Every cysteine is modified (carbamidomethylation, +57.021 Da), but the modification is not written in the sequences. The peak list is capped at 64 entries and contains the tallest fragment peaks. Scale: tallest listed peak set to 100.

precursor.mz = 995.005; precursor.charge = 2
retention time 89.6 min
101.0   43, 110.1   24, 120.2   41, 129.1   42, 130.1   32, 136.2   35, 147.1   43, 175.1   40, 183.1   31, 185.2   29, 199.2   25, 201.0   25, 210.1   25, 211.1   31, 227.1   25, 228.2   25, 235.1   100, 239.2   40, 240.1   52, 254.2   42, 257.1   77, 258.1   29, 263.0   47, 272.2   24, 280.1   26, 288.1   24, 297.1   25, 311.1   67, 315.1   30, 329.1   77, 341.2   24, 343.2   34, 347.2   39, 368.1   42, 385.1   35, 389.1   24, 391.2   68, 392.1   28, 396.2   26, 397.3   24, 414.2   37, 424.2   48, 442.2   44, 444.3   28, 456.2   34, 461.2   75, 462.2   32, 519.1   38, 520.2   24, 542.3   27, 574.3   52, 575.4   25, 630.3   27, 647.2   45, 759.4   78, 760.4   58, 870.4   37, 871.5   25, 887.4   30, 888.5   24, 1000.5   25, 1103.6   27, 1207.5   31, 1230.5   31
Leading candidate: DFQQQIDNLQGQINSLK - almost certain, 99%
Theoretical neutral mass: 1987.9963 Da | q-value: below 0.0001 | Organism: Salmonella phage | Precursor neutral mass: 1987.995 Da | Residues the ladder does not order: D1-F2, I6-N8, G11-Q12, S15-L16
What each peak is:
101.0   43 [n/a], 110.1   24 [n/a], 120.2   41 [imm F], 129.1   42 [y1-H2O], 130.1   32 [n/a], 136.2   35 [n/a], 147.1   43 [y1], 175.1   40 [n/a], 183.1   31 [n/a], 185.2   29 [n/a], 199.2   25 [n/a], 201.0   25 [n/a], 210.1   25 [n/a], 211.1   31 [n/a], 227.1   25 [n/a], 228.2   25 [n/a], 235.1   100 [a2], 239.2   40 [n/a], 240.1   52 [n/a], 254.2   42 [n/a], 257.1   77 [n/a], 258.1   29 [n/a], 263.0   47 [b2], 272.2   24 [n/a], 280.1   26 [n/a], 288.1   24 [n/a], 297.1   25 [n/a], 311.1   67 [n/a], 315.1   30 [n/a], 329.1   77 [n/a], 341.2   24 [n/a], 343.2   34 [n/a], 347.2   39 [y3], 368.1   42 [n/a], 385.1   35 [n/a], 389.1   24 [n/a], 391.2   68 [b3], 392.1   28 [n/a], 396.2   26 [n/a], 397.3   24 [n/a], 414.2   37 [n/a], 424.2   48 [n/a], 442.2   44 [n/a], 444.3   28 [y8++ or y4-NH3], 456.2   34 [n/a], 461.2   75 [y4], 462.2   32 [y4 M+1], 519.1   38 [b4], 520.2   24 [n/a], 542.3   27 [n/a], 574.3   52 [y5], 575.4   25 [y5 M+1], 630.3   27 [b5-NH3], 647.2   45 [b5], 759.4   78 [y7], 760.4   58 [n/a], 870.4   37 [n/a], 871.5   25 [n/a], 887.4   30 [y8], 888.5   24 [n/a], 1000.5   25 [y9], 1103.6   27 [n/a], 1207.5   31 [n/a], 1230.5   31 [b10]

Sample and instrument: This one is from Salmonella phage SPN3US. Sample conditions: material: cells; medium: M9CA medium with glucose. The digest was prepared with trypsin. The peptides were measured on Orbitrap Fusion Lumos. The fragment scans are low resolution (about ±0.5 m/z).